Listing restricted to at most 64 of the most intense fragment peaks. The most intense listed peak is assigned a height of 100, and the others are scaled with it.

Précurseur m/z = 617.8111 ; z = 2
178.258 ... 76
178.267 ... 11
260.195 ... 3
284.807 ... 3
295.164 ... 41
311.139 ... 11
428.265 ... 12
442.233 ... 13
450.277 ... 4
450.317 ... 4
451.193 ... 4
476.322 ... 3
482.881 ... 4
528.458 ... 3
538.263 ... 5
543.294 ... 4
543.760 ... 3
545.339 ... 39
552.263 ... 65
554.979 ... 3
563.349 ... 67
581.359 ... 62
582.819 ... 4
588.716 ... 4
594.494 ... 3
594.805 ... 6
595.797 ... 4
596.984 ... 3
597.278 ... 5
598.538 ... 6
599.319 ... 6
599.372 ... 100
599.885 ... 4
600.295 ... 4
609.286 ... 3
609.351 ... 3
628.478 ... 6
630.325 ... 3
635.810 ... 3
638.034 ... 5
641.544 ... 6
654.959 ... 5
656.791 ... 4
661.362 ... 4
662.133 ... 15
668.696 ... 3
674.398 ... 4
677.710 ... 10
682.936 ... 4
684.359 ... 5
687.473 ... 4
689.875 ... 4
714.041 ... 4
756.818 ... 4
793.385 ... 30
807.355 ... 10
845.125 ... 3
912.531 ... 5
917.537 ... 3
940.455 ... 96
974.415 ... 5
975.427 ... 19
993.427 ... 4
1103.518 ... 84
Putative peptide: KIWDSYFYL
Confidence in the match: near certain, 99%
Chemical formula: C63H83N11O15; Protein match: Dedicator of cytokinesis protein 4 (DOCK4, Q8N1I0); Location: 1002-1010; Species: Homo sapiens; Measured neutral mass: 1233.608 Da
Peak assignments:
295.16  y2
311.14  internal YF
428.27  b3
442.23  y3
543.29  b4
552.26  b8++
630.33  b5
793.39  b6
807.36  y6
940.46  b7
975.43  y7-H2O
993.43  y7
1103.52  b8

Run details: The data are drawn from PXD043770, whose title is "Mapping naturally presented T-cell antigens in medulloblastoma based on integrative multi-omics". Sample origin: Homo sapiens. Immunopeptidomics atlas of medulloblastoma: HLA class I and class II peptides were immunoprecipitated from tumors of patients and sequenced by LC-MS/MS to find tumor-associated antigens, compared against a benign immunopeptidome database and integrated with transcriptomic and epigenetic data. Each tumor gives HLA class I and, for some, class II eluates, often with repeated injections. Keep in mind that nobody digested this sample with a protease before measuring it. Fragment spectra were generated by CID and measured on Orbitrap Fusion Lumos.